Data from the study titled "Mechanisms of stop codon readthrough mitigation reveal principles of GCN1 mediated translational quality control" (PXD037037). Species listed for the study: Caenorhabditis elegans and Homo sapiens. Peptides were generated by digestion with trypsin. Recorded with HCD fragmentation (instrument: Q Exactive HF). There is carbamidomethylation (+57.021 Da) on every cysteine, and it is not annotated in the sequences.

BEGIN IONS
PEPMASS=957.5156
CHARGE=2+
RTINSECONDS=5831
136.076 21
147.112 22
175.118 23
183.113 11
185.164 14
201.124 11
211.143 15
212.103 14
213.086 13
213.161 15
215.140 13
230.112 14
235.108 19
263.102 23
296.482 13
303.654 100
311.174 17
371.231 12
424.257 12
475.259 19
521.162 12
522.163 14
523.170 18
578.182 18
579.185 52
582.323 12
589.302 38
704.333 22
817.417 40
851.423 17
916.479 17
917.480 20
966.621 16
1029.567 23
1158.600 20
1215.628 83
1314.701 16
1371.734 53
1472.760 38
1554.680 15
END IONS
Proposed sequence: VGATLTGVGELVLDNNSVR
Certainty: almost certain, 99%
Calculated mass: 1913.0218 Da
Bond coverage: 12 of 18
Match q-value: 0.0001
Protein: Mitochondrial ubiquitin ligase activator of NFKB 1 (MUL1, Q969V5)
Measured neutral mass: 1913.017 Da
Labelled peaks:
y11	1215.63
y13	1371.73
y7	817.42
y5	589.30
y14	1472.76
y1	175.12
y9	1029.57
y6	704.33
y10	1158.60
y4	475.26
y8	916.48
b4-H2O	311.17
y12	1314.70
int. LV	213.16
int. LV-CO	185.16
int. GAT-H2O	212.10
int. GAT	230.11
int. TL	215.14
b5-H2O	424.26
b7-H2O	582.32